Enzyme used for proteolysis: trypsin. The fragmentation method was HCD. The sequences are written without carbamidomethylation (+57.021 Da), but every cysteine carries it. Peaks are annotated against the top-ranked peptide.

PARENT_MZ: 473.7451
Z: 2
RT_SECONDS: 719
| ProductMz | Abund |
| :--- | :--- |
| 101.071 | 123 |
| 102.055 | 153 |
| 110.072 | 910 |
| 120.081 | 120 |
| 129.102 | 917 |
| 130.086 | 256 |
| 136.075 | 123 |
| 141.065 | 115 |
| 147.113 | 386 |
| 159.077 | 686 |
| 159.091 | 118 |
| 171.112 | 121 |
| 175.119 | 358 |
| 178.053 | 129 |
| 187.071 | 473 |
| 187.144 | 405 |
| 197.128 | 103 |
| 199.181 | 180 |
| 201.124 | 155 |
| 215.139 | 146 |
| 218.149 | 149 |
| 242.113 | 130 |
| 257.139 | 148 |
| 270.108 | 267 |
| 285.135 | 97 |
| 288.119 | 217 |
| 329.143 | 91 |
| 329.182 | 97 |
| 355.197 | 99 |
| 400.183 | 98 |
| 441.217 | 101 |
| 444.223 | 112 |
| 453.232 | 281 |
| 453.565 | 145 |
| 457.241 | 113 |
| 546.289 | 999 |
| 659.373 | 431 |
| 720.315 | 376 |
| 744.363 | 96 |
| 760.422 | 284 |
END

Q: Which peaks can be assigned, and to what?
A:
147.11	y1
218.15	y2
546.29	y5
659.37	y6
760.42	y7
187.07	b2
288.12	b3
129.10	y1-H2O
130.09	y1-NH3
201.12	y2-NH3
329.18	y3-NH3
457.24	y4-H2O
270.11	b3-H2O
159.08	a2
187.14	int(TL-CO)
197.13	int(TL-H2O)
215.14	int(TL)
329.14	int(AEQ)
400.18	int(AEQA)
101.07	Imm-Q
102.06	Imm-E

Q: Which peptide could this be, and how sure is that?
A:
1. N[Deamidated]ATLAEQAK	99%